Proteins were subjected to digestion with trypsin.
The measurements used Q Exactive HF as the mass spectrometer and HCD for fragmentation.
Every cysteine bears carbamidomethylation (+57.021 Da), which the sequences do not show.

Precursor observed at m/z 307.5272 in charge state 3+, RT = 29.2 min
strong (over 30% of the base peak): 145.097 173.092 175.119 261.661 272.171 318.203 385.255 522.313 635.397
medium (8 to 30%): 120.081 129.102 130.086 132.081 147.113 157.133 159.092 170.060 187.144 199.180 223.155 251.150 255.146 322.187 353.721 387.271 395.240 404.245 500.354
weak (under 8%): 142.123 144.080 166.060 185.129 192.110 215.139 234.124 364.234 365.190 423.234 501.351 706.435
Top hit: ITALHLPR
Conf.: very strong
Mods: none | Molecular formula: C42H73N13O10 | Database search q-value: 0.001 | Observed mass: 919.560 Da | Order not shown by the fragments: none
Matched peaks: 145.097 -> internal TA-CO, 157.133 -> internal AL-CO, 173.092 -> internal TA, 175.119 -> y1, 185.129 -> internal AL, 187.144 -> a2, 215.139 -> b2, 223.155 -> internal LH-CO, 251.150 -> internal LH, 255.146 -> y2-NH3, 261.661 -> y4²⁺, 272.171 -> y2, 318.203 -> y5²⁺, 322.187 -> internal ALH, 353.721 -> y6²⁺, 364.234 -> internal LHL, 385.255 -> y3, 395.240 -> y7-H2O²⁺, 404.245 -> y7²⁺, 423.234 -> internal TALH, 522.313 -> y4, 635.397 -> y5, 706.435 -> y6